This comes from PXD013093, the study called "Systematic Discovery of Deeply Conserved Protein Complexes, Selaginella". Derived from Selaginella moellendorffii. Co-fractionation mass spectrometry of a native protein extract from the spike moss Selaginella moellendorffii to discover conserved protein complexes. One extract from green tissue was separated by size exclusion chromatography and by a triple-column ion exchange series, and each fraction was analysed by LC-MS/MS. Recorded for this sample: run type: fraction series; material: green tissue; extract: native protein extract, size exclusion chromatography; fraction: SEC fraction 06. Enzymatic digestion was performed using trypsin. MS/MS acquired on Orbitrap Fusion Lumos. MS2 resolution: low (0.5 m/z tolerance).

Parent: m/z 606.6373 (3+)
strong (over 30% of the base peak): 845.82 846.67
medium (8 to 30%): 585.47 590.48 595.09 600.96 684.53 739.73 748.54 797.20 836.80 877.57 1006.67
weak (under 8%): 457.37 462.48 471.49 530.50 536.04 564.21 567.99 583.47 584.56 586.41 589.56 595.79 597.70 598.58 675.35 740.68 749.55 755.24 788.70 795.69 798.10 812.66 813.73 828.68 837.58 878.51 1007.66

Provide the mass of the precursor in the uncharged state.
It is 1816.890 Da, since (m/z − 1.00728) × 3 gives that value.

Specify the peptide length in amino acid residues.
15 residues.

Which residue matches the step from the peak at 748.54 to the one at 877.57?
A gap of 129.03 fits glutamate (E), residue mass 129.04.

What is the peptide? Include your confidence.
KPDEITKEEYGAFYK (confidence 99%)

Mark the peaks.
y3 = 457.37; y5 = 585.47; y6 = 748.54; y7 = 877.57; y8 = 1006.67; y9 2+ = 567.99; y12 2+ = 739.73; y13 2+ = 797.20; y14 2+ = 845.82; b5 = 583.47; b6 = 684.53; b7 = 812.66; b8 2+ = 471.49; b9 2+ = 536.04; b14 2+ or y14-H2O 2+ = 836.80; precursor-H2O 3+ = 600.96; y5 isotope = 586.41; y6 isotope = 749.55; y7 isotope = 878.51; y8 isotope = 1007.66

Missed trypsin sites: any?
1, on the C-terminal side of K7.

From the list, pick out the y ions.
y3, y5, y6, y7, y8, y9, y12, y13 and y14.

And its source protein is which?
Histidine kinase/HSP90-like ATPase domain-containing protein (SELMODRAFT_271484, D8SDB6), residues 274 to 288; it is shared, with other genes numbering 1.

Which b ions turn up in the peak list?
b5, b6, b7, b8 and b9.